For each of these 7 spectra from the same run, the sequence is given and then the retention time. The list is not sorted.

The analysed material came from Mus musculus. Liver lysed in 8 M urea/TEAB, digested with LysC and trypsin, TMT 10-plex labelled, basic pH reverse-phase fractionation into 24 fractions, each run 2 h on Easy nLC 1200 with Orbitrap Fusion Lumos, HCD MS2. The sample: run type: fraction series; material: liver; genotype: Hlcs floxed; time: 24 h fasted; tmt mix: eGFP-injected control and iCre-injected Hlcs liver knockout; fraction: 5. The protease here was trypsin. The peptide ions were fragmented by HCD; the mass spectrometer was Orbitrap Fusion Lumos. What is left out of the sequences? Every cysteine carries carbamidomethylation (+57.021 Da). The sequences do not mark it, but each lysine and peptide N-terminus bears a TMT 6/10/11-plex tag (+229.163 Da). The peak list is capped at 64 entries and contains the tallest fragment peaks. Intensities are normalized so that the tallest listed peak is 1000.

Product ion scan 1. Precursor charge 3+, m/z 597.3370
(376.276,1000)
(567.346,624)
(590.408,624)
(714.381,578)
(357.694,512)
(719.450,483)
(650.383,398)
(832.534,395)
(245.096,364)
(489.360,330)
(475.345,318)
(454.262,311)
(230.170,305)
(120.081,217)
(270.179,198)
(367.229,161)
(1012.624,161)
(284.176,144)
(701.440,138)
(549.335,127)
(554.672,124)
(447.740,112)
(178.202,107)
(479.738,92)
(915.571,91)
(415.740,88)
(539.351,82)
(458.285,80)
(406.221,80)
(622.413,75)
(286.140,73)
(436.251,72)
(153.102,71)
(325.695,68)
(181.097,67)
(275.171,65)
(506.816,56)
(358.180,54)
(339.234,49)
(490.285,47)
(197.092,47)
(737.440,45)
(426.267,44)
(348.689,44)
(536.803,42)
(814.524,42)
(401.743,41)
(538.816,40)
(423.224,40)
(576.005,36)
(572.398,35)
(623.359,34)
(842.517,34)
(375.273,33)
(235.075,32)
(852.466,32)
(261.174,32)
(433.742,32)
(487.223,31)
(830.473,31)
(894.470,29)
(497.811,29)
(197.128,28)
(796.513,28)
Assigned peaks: {"y1": 376.276, "y2": 489.360, "y3": 590.408, "y4": 719.450, "y5": 832.534, "y6²⁺": 490.285, "y7²⁺": 538.816, "b1": 367.229, "b2": 454.262, "b3": 567.346, "b3²⁺": 284.176, "b4": 714.381, "b4²⁺": 357.694, "b5²⁺": 406.221, "b6²⁺": 479.738, "y3-H2O": 572.398, "y4-H2O": 701.440, "y5-H2O": 814.524, "y6-CH4SO": 915.571, "y7-CH4SO": 1012.624, "y7-CH4SO²⁺": 506.816, "b2-H2O": 436.251, "b3-H2O": 549.335, "b3-H2O²⁺": 275.171, "b4-CH4SO": 650.383, "b4-H2O²⁺": 348.689, "b6-CH4SO": 894.470, "a1": 339.234, "a2": 426.267, "a3": 539.351, "prec-CH4SO³⁺": 576.005, "internal M[+15.9949]P": 245.096, "internal LM[+15.9949]P": 358.180, "internal PM[+15.9949]LE": 487.223, "tag ion": 230.170}
Best candidate: HSLM[+15.9949]PM[+15.9949]LETLK, 99%
RT (min): 49.2

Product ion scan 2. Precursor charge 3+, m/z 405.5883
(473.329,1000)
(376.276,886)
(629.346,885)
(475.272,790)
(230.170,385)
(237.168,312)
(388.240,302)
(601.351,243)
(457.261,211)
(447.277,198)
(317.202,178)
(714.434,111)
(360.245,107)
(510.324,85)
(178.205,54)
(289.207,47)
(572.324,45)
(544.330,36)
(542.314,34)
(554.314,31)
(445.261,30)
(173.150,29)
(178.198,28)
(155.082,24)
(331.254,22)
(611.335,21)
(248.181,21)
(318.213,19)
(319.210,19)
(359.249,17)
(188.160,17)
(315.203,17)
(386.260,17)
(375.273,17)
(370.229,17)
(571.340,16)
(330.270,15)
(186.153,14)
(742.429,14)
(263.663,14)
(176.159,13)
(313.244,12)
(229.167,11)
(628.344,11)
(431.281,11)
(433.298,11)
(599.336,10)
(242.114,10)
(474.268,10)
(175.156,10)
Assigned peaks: {"y1": 376.276, "y2": 473.329, "y2²⁺": 237.168, "b1": 317.202, "b2": 388.240, "b3": 475.272, "b4": 572.324, "b5": 629.346, "b6": 742.429, "y1-NH3": 359.249, "b2-H2O": 370.229, "b3-H2O": 457.261, "b4-H2O": 554.314, "b5-H2O": 611.335, "a1": 289.207, "a2": 360.245, "a3": 447.277, "a4": 544.330, "a5": 601.351, "a6": 714.434, "internal PG": 155.082, "internal SPG": 242.114, "tag ion": 230.170}
Best candidate: SASPGLPK, 99%
RT (min): 35.8

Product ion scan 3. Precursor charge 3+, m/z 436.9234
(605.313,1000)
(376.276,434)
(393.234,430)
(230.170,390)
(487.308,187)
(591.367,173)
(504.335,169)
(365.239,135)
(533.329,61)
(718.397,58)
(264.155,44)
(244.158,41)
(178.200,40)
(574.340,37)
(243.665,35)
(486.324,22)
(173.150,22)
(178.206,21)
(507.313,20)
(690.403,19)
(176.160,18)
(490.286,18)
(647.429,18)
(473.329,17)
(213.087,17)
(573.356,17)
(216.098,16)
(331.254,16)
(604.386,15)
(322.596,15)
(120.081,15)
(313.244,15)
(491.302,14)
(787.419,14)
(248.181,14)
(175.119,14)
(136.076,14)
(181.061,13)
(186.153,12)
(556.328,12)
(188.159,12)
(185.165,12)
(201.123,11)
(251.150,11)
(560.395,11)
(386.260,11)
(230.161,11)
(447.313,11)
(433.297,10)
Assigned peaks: {"y1": 376.276, "y2": 504.335, "y3": 591.367, "b1": 393.234, "b2": 490.286, "b3": 605.313, "b4": 718.397, "y2-H2O": 486.324, "y2-NH3": 487.308, "y2-NH3²⁺": 244.158, "y3-H2O": 573.356, "y3-NH3": 574.340, "b5-H2O": 787.419, "a1": 365.239, "a4": 690.403, "internal IS": 201.123, "internal PD": 213.087, "internal SQ": 216.098, "Imm-Y": 136.076, "tag ion": 230.170}
Best candidate: YPDISQK, 98%
RT (min): 45.3

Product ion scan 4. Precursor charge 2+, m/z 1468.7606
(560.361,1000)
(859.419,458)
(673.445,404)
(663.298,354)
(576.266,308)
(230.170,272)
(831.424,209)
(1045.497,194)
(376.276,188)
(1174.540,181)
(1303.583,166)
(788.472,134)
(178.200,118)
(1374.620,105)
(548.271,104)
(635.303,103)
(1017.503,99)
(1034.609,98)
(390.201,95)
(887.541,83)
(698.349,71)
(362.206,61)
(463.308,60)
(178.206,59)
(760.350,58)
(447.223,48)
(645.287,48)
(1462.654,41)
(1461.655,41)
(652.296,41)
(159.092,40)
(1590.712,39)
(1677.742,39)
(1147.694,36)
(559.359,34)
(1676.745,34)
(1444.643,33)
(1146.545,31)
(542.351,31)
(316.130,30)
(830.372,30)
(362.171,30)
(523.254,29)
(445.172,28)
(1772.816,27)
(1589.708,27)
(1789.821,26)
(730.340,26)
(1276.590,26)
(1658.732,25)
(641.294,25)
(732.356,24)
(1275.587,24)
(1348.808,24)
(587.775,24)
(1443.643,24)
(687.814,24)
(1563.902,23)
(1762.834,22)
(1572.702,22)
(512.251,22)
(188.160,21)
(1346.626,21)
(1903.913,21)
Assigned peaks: {"y1": 376.276, "y2": 463.308, "y3": 560.361, "y4": 673.445, "y5": 788.472, "y6": 887.541, "y7": 1034.609, "y8": 1147.694, "b1": 390.201, "b2": 447.223, "b3": 576.266, "b4": 663.298, "b5": 760.350, "b6": 859.419, "b7": 1045.497, "b8": 1174.540, "b9": 1303.583, "b10": 1374.620, "b11": 1461.655, "b12": 1589.708, "b13": 1676.745, "b14": 1789.821, "y3-H2O": 542.351, "b4-H2O": 645.287, "b11-H2O": 1443.643, "b13-H2O": 1658.732, "b14-NH3": 1772.816, "a1": 362.206, "a3": 548.271, "a4": 635.303, "a5": 732.356, "a6": 831.424, "a7": 1017.503, "a8": 1146.545, "a9": 1275.587, "a10": 1346.626, "internal WE": 316.130, "internal FVD": 362.171, "internal WEE": 445.172, "internal PVWE": 512.251, "internal PVWEE": 641.294, "Imm-W": 159.092, "tag ion": 230.170, "a9 13C": 1276.590, "b11-H2O 13C": 1444.643, "b11 13C": 1462.654, "b12 13C": 1590.712, "b13 13C": 1677.742}
Best candidate: CGESPVWEEASQSLLFVDIPSK, 99%
RT (min): 76.1

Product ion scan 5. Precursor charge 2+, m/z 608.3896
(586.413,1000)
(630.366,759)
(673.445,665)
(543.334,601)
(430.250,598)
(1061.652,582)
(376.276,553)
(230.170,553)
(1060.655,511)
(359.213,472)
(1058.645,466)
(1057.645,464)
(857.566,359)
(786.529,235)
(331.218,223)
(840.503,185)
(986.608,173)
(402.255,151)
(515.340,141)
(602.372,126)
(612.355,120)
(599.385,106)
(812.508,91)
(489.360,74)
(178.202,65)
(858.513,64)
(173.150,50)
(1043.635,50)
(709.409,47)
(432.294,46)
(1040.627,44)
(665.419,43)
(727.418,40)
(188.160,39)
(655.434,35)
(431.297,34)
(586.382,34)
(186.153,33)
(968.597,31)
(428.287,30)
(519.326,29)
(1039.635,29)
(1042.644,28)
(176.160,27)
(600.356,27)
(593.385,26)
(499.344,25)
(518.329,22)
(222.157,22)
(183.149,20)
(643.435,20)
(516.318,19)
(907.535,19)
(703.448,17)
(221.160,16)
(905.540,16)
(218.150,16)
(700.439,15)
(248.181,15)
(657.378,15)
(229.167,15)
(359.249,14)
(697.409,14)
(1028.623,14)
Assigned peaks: {"y1": 376.276, "y2": 489.360, "y3": 586.413, "y4": 673.445, "y5": 786.529, "y6": 857.566, "b1": 359.213, "b2": 430.250, "b3": 543.334, "b4": 630.366, "b5": 727.418, "b6": 840.503, "y1-NH3": 359.249, "y4-H2O": 655.434, "b4-H2O": 612.355, "b5-H2O": 709.409, "a1": 331.218, "a2": 402.255, "a3": 515.340, "a4": 602.372, "a6": 812.508, "prec-H2O²⁺": 599.385, "tag ion": 230.170}
Best candidate: EALSPIK, 98%
RT (min): 47.1

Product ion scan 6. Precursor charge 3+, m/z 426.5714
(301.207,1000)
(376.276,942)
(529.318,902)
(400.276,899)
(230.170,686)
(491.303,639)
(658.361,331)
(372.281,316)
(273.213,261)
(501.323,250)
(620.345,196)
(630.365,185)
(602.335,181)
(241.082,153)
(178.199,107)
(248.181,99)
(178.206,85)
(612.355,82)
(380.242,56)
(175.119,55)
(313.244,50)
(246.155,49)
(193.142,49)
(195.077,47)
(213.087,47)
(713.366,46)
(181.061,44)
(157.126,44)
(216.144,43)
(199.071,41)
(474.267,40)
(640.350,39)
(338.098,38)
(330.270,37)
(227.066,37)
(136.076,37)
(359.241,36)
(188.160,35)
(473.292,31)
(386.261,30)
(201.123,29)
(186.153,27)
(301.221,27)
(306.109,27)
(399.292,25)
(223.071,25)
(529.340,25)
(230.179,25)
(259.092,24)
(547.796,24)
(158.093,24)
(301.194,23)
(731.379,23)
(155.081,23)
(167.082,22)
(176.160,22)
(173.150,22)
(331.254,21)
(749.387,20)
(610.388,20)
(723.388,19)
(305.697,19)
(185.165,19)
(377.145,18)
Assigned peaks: {"y1": 376.276, "y2": 491.303, "y2²⁺": 246.155, "y3": 620.345, "y4": 749.387, "b1": 301.207, "b2": 400.276, "b3": 529.318, "b4": 658.361, "y2-H2O": 473.292, "y3-H2O": 602.335, "y4-H2O": 731.379, "b4-H2O": 640.350, "a1": 273.213, "a2": 372.281, "a3": 501.323, "a4": 630.365, "internal EE-H2O": 241.082, "internal EE": 259.092, "tag ion": 230.170}
Best candidate: AVEEEDK, 99%
RT (min): 27.4

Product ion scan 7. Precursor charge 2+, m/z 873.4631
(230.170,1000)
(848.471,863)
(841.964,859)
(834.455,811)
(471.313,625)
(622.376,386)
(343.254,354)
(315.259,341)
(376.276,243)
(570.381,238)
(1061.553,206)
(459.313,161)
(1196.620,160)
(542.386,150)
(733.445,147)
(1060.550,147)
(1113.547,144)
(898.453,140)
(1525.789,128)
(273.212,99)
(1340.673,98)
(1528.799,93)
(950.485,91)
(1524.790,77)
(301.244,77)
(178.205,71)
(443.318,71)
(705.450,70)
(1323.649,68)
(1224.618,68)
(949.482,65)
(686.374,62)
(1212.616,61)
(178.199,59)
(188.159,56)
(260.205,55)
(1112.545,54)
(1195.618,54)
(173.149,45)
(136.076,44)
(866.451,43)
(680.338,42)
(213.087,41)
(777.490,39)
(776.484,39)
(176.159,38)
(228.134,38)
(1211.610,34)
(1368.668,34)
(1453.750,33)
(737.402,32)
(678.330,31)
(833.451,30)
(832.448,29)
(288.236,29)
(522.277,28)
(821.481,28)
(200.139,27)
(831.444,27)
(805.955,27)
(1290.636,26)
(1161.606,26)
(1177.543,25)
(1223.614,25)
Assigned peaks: {"y1": 376.276, "y3": 686.374, "y5": 898.453, "b1": 343.254, "b2": 471.313, "b3": 570.381, "b4": 733.445, "b5": 848.471, "b7": 1060.550, "b8": 1223.614, "y2-CH4SO": 459.313, "y3-CH4SO": 622.376, "y4-CH4SO": 737.402, "y5-CH4SO": 834.455, "y6-CH4SO": 949.482, "y7-CH4SO": 1112.545, "y8-CH4SO": 1211.610, "b5-NH3": 831.444, "a1": 315.259, "a2": 443.318, "a3": 542.386, "a4": 705.450, "a8": 1195.618, "Imm-Y": 136.076, "tag ion": 230.170}
Best candidate: IQVYDPDYM[+15.9949]K, 99%
RT (min): 56.0